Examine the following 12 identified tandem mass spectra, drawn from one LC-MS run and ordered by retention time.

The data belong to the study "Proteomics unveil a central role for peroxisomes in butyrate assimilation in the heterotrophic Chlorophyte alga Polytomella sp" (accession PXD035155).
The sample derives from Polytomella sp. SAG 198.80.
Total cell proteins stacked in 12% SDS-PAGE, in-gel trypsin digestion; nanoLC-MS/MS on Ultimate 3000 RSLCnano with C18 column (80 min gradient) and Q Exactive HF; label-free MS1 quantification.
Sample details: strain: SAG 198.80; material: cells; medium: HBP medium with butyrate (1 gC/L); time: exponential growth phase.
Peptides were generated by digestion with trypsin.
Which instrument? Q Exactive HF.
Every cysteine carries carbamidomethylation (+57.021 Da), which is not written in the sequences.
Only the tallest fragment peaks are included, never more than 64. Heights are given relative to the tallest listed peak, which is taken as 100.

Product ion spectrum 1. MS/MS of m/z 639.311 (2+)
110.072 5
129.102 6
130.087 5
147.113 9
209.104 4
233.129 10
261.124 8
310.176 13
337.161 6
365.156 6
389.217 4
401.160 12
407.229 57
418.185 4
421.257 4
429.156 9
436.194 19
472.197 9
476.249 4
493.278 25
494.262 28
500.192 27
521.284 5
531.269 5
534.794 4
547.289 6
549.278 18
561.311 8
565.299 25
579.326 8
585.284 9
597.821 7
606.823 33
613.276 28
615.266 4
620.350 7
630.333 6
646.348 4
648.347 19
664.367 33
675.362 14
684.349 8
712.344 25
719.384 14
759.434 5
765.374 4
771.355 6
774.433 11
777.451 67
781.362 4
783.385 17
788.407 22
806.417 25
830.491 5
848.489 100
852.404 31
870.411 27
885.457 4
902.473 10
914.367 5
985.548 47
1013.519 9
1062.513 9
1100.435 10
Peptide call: TNCQVLINCR
Probability correct: 90%
Ion assignments:
675.362  y5
774.433  y6
902.473  y7
1062.513  y8
885.457  y7-NH3

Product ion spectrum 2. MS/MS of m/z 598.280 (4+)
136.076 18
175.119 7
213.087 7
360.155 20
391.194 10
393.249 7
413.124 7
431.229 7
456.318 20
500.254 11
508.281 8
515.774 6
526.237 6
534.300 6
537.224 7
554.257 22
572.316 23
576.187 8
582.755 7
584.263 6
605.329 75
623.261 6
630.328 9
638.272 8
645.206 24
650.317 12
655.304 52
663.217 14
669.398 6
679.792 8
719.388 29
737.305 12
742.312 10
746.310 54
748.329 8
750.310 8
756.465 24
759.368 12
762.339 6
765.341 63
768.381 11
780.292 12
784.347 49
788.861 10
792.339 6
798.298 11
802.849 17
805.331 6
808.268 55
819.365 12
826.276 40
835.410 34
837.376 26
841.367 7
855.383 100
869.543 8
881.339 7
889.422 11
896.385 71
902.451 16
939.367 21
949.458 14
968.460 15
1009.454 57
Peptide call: ESEWHETHKETDIYPDFVK
Probability correct: 90%
Ion assignments:
393.249  y3
508.281  y4
605.329  y5
768.381  y6
798.298  b6
582.755  b9++
780.292  b6-H2O
881.339  b7-H2O
638.272  b10-H2O++
746.310  b12-H2O++
802.849  b13-H2O++
136.076  immonium Y

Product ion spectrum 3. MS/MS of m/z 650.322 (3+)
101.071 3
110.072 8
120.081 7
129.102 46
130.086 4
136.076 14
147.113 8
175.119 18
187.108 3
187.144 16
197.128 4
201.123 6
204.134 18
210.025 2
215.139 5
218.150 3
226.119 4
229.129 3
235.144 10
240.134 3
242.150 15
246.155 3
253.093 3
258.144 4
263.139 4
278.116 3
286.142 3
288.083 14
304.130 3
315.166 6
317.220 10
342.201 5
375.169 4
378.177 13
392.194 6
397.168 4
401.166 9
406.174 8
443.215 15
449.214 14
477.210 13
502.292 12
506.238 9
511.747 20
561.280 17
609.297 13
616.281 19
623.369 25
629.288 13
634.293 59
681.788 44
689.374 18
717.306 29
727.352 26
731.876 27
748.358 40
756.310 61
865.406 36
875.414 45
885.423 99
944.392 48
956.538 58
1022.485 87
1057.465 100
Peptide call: AKDGDLLDVHHDMNALGK
Probability correct: 99%
Ion assignments:
147.113  y1
204.134  y2
317.220  y3
748.358  y7
885.423  y8
443.215  y8++
1022.485  y9
511.747  y9++
561.280  y10++
731.876  y13++
875.414  y16++
315.166  b3
129.102  y1-H2O
130.086  y1-NH3
187.108  y2-NH3
242.150  internal ALG
288.083  internal DGD
342.201  internal DLL
401.166  internal DGDL
110.072  immonium H

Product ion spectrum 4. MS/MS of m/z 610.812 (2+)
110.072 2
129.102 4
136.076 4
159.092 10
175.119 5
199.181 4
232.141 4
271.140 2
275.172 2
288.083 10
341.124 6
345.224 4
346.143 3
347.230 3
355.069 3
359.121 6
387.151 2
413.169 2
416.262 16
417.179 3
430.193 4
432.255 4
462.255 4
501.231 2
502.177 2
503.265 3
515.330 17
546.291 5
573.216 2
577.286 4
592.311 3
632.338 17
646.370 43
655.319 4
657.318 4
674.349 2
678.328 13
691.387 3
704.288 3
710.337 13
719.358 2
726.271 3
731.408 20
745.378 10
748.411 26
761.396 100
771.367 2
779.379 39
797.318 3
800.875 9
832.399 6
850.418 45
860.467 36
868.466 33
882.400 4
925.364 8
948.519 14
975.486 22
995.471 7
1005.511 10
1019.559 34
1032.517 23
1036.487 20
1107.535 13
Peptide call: LAWATTDDSLK
Probability correct: 99%
Ion assignments:
347.230  y3
462.255  y4
577.286  y5
678.328  y6
779.379  y7
850.418  y8
1036.487  y9
1107.535  y10
129.102  y1-H2O
832.399  y8-H2O
159.092  immonium W
Apparently also in the isolation window: AQASIGFGNVVR (2+, m/z 609.83): y1 175.119, b3 271.140, y6 691.387, y7 748.411, y10 1019.559

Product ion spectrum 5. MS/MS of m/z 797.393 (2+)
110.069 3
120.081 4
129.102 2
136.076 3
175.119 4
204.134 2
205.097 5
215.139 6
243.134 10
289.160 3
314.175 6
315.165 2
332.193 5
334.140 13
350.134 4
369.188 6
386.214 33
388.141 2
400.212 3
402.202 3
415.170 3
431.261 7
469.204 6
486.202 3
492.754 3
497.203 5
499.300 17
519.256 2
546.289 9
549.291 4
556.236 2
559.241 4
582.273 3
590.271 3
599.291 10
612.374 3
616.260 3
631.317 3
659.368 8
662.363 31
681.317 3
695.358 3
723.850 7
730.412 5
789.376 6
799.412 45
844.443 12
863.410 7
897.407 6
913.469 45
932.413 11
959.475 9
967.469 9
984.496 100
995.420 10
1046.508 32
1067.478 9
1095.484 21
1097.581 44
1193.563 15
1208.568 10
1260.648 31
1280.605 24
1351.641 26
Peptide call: FGEYLANHYIPNR
Probability correct: 99%
Ion assignments:
175.119  y1
289.160  y2
386.214  y3
499.300  y4
662.363  y5
799.412  y6
400.212  y6++
913.469  y7
984.496  y8
492.754  y8++
1097.581  y9
549.291  y9++
1260.648  y10
695.358  y11++
723.850  y12++
205.097  b2
334.140  b3
497.203  b4
681.317  b6
932.413  b8
1095.484  b9
1208.568  b10
369.188  y3-NH3
967.469  y8-NH3
469.204  a4
350.134  internal GEY
415.170  internal NHY
110.069  immonium H
120.081  immonium F
136.076  immonium Y

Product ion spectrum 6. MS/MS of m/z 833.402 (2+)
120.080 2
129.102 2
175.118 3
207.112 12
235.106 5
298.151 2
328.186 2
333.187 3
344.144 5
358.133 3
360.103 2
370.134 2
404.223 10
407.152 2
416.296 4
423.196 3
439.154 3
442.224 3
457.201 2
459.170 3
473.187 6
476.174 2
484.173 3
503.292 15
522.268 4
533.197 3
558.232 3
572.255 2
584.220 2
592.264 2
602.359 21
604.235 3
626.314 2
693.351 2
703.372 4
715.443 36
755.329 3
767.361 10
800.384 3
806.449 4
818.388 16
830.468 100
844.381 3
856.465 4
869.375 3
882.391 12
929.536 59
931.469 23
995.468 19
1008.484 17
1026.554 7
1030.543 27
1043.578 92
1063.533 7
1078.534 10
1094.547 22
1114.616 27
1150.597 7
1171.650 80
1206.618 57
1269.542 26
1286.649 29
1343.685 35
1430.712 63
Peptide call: LDDEVVLDSSAIM(+15.99)SR
Probability correct: 90%
Ion assignments:
175.118  y1
522.268  y4
767.361  y7
882.391  y8
995.468  y9
1094.547  y10
344.144  b3
473.187  b4
572.255  b5
703.372  y7-CH4SO
1030.543  y10-CH4SO

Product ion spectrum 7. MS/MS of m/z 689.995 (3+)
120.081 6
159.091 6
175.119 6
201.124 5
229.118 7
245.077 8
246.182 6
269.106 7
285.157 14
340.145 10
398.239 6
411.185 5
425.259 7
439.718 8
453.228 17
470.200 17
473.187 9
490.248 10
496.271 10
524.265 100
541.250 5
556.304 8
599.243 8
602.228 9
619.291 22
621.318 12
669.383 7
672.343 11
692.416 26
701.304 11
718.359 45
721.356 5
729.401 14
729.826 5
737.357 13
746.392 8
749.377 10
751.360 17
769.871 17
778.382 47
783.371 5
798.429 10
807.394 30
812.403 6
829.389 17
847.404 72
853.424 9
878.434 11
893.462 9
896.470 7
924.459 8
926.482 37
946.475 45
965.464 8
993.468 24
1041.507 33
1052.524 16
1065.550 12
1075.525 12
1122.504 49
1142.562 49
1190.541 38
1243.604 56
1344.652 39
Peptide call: HMALAPWADEVEVEEDVK
Probability correct: 99%
Ion assignments:
246.182  y2
490.248  y4
619.291  y5
718.359  y6
847.404  y7
946.475  y8
1075.525  y9
1190.541  y10
269.106  b2
340.145  b3
453.228  b4
524.265  b5
621.318  b6
807.394  b7
878.434  b8
439.718  b8++
993.468  b9
1122.504  b10
829.389  y7-H2O
496.271  a5
965.464  a9
201.124  internal EV-CO
229.118  internal EV
245.077  internal DE
470.200  internal PWAD
473.187  internal DEVE
599.243  internal PWADE
159.091  immonium W

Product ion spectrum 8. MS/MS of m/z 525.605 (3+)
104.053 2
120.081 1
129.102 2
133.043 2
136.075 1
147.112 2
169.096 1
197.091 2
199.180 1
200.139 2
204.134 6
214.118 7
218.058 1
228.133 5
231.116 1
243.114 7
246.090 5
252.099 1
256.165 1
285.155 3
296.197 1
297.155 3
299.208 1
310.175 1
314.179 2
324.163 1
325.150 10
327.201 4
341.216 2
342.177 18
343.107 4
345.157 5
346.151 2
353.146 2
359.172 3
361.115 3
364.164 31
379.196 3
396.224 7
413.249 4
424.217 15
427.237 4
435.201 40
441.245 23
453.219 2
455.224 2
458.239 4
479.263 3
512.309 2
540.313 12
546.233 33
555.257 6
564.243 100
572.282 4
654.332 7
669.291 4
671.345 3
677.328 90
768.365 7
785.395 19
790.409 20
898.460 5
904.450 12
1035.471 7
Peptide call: VNAGVVMNLIEACGK
Probability correct: 99%
Ion assignments:
147.112  y1
204.134  y2
364.164  y3
435.201  y4
564.243  y5
677.328  y6
790.409  y7
904.450  y8
214.118  b2
285.155  b3
342.177  b4
441.245  b5
540.313  b6
785.395  b8
129.102  y1-H2O
346.151  y3-H2O
546.233  y5-H2O
197.091  b2-NH3
324.163  b4-H2O
325.150  b4-NH3
424.217  b5-NH3
654.332  b7-NH3
768.365  b8-NH3
413.249  a5
200.139  internal NL-CO
218.058  internal CG
228.133  internal NL
231.116  internal VM
246.090  internal MN
256.165  internal GVV
327.201  internal AGVV
341.216  internal NLI
343.107  internal EAC-H2O
345.157  internal VMN
359.172  internal MNL
361.115  internal EAC
458.239  internal VMNL
104.053  immonium M
133.043  immonium C(cam)

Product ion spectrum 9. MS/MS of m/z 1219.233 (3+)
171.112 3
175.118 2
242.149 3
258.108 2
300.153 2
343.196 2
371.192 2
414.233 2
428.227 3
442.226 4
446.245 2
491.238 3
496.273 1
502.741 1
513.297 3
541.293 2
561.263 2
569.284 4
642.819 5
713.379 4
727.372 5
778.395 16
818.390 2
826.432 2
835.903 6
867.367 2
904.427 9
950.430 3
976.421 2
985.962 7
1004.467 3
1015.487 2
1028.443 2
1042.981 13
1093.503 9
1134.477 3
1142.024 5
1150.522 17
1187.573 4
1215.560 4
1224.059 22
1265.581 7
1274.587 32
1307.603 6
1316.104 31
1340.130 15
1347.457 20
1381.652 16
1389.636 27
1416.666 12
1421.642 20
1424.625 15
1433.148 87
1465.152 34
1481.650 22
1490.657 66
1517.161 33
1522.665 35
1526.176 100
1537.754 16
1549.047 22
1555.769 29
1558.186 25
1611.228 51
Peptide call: VAAEGLADSFM(+15.99)TFNTNYHDTGLFGVYGVTDRDR
Probability correct: 99%
Ion assignments:
175.118  y1
446.245  y3
561.263  y4
818.390  y7
491.238  y8++
569.284  y10++
642.819  y11++
1555.769  y14
778.395  y14++
835.903  y15++
904.427  y16++
985.962  y17++
1042.981  y18++
1093.503  y19++
1150.522  y20++
1224.059  y21++
1274.587  y22++
1421.642  y24++
1465.152  y25++
1522.665  y26++
1558.186  y27++
171.112  b2
242.149  b3
371.192  b4
541.293  b6
727.372  b8
428.227  y3-H2O
1537.754  y14-H2O
1142.024  y20-NH3++
1215.560  y21-NH3++
1265.581  y22-H2O++
1389.636  y24-CH4SO++
1433.148  y25-CH4SO++
343.196  a4
513.297  a6
258.108  internal AEG
300.153  internal EGL

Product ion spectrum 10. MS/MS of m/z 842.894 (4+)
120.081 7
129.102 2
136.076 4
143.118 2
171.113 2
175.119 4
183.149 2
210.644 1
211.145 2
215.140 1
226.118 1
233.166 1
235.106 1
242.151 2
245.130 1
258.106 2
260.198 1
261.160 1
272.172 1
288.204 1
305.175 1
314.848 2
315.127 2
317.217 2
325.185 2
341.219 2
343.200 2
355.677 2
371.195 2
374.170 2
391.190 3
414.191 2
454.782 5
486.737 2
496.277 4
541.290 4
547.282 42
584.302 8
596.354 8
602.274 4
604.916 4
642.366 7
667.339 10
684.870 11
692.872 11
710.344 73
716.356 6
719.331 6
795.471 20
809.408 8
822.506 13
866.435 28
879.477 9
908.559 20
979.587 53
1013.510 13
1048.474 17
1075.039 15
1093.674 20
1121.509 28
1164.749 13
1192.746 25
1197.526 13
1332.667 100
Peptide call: VAAEGLADSFMTFNTNYHDTGLFGVYGVTDR
Probability correct: 90%
Ion assignments:
175.119  y1
391.190  y3
547.282  y5
710.344  y6
355.677  y6++
809.408  y7
866.435  y8
1013.510  y9
171.113  b2
242.151  b3
371.195  b4
541.290  b6
374.170  y3-NH3
143.118  a2
343.200  a4
258.106  internal AEG
120.081  immonium F
136.076  immonium Y

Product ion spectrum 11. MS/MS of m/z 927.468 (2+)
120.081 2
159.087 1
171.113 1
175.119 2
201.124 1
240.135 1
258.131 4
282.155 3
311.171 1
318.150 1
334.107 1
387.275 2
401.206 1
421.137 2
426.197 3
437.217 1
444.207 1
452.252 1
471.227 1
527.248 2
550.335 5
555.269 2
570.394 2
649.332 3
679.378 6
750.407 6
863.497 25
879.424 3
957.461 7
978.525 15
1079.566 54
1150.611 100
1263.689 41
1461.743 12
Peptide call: GLSADM(+15.99)LATDLAEYLVR
Probability correct: 99%
Ion assignments:
175.119  y1
387.275  y3
550.335  y4
679.378  y5
750.407  y6
863.497  y7
978.525  y8
1079.566  y9
1150.611  y10
1263.689  y11
171.113  b2
444.207  b5
240.135  b3-H2O
311.171  b4-H2O
426.197  b5-H2O
527.248  b6-CH4SO
201.124  internal LS
334.107  internal ADM(+15.99)
401.206  internal LATD
421.137  internal SADM(+15.99)

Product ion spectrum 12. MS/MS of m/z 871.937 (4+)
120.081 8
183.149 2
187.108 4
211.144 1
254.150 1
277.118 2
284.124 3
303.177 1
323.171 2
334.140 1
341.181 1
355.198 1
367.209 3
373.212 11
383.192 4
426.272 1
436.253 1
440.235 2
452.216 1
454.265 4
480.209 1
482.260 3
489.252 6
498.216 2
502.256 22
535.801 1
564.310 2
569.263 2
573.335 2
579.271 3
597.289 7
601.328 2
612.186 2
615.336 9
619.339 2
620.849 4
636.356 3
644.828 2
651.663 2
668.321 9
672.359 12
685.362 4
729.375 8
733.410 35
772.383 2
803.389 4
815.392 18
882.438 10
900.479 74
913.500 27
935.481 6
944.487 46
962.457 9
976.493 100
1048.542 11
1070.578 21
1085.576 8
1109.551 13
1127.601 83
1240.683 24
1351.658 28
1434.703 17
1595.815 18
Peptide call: DVPDAVVDAFFFPIPGVSLFSDTAPM(+15.99)PPVHQR
Probability correct: 90%
Ion assignments:
303.177  y2
440.235  y3
636.356  y5
733.410  y6
367.209  y6++
489.252  y8++
1048.542  y9
1351.658  y12
976.493  y18++
498.216  b5
597.289  b6
619.339  y5-NH3
913.500  y8-CH4SO
1434.703  y13-CH4SO
944.487  y18-CH4SO++
480.209  b5-H2O
579.271  b6-H2O
187.108  a2
254.150  internal PGV
284.124  internal PDA
334.140  internal DAF
341.181  internal PGVS
383.192  internal VPDA
454.265  internal PGVSL
482.260  internal PDAVV
120.081  immonium F